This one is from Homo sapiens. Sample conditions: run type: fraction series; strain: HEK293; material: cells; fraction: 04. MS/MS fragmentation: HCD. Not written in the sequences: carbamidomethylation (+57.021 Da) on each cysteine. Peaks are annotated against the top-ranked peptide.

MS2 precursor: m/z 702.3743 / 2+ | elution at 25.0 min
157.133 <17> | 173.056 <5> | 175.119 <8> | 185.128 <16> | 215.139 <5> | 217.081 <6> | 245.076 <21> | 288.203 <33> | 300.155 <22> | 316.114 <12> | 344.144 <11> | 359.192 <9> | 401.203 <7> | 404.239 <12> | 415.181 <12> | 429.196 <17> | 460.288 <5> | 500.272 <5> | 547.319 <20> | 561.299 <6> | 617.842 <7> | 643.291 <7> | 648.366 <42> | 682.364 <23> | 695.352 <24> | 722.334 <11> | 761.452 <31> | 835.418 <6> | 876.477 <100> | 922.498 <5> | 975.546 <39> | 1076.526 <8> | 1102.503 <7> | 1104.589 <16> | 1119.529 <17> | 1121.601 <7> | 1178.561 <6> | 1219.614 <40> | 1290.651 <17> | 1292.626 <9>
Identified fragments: 157.133 [a2], 175.119 [y1], 185.128 [b2], 215.139 [internal-LT], 217.081 [internal-DE-CO], 245.076 [internal-DE], 300.155 [b3], 316.114 [internal-ADE], 344.144 [internal-DEV], 401.203 [a4], 415.181 [internal-ADEV], 429.196 [b4], 460.288 [y4], 547.319 [y5], 643.291 [b6], 648.366 [y6], 761.452 [y7], 876.477 [y8], 975.546 [y9], 1104.589 [y10], 1219.614 [y11], 1290.651 [y12]
Proposed peptide: IADEVDLTSALTR
Match probability: 99%
Mods: none; Monoisotopic mass: 1402.7304 Da; Error: +2.6 ppm; Share of listed intensity explained: 70%; Source protein: Inosine-5'-monophosphate dehydrogenase 1 (IMPDH1, P20839); Protein positions: 45-57; Measured neutral mass: 1402.734 Da